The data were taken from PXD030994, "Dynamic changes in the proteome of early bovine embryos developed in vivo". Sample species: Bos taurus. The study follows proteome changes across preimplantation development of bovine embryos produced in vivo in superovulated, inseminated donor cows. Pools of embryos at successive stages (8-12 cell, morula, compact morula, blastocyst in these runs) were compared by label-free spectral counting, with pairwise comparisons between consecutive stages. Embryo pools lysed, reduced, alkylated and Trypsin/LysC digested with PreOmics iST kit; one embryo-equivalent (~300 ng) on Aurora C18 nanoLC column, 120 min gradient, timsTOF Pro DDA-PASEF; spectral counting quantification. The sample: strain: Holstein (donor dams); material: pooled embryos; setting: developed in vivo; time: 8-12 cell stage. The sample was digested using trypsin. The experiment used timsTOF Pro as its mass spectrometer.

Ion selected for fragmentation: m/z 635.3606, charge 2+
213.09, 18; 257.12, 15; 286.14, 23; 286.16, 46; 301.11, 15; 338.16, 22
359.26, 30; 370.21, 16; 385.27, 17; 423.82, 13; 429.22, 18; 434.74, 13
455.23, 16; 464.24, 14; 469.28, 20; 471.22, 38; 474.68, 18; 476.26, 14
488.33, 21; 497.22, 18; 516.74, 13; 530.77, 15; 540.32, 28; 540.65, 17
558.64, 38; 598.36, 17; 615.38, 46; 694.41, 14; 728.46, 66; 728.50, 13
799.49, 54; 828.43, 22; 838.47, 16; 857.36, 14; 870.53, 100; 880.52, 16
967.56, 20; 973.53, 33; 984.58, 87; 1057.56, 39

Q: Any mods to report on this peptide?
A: The answer is no.

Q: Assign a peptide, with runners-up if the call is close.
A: DAVNAAIQQVIK
Assignment confidence: 0.99

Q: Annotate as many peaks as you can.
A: 257.12 is QQ internal, 286.14 is b3, 359.26 is y3, 370.21 is IQQ internal, 469.28 is IQQV internal, 471.22 is b5, 598.36 is y5-NH3, 615.38 is y5, 728.46 is y6, 799.49 is y7, 870.53 is y8, 967.56 is y9-NH3, 984.58 is y9